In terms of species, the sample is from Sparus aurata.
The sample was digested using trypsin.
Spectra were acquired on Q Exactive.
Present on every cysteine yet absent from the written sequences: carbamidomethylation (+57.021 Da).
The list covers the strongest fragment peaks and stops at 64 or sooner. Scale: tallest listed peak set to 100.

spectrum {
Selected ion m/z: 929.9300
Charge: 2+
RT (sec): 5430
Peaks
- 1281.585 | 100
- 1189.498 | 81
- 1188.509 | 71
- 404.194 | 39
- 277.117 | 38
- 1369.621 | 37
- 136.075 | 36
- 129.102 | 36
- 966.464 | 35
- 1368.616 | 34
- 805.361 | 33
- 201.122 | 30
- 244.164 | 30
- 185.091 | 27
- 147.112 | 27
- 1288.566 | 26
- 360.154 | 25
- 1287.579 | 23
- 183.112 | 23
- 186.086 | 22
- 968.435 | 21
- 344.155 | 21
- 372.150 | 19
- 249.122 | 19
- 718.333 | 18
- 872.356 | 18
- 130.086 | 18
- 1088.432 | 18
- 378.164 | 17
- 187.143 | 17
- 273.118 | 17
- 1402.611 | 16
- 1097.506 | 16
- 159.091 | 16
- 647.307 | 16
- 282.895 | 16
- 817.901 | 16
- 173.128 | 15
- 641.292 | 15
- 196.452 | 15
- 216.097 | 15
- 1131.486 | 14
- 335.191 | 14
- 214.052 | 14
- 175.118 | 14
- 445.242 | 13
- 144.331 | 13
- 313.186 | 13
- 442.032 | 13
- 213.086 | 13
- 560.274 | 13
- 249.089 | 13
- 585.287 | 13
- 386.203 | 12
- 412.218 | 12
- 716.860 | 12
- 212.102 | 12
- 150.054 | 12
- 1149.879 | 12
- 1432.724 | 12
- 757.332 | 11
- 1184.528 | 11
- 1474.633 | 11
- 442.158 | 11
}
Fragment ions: 175.12 y1, 560.27 y5, 647.31 y6, 966.46 y9, 1097.51 y10, 1184.53 y11, 1281.59 y12, 641.29 y12++, 1368.62 y13, 277.12 b2, 378.16 b3, 360.15 b3-H2O, 249.12 a2, 136.08 immonium Y, 1369.62 y13 isotope
Peptide call: FETLSPSMGYVSGEQAR
Probability: 0.90
Could also be: -
Modified residues: none
Explained intensity: 30%
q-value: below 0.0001
Source protein: Intersectin 2b (ITSN2, A0A671UZT7)
Residues: 30-46
Organism: Sparus aurata
Observed mass: 1857.845 Da
Order taken from the database: F1-E2, G9-V11, G13-A16
Likely interfering peptide: LSANADVGYYSWQCPK, charge 2, m/z 929.93; its peaks: 147.11 y1, 201.12 b2, 244.16 y2, 386.20 b4, 404.19 y3, 718.33 y5, 805.36 y6, 1131.49 y8, 1188.51 y9, 1287.58 y10, 1402.61 y11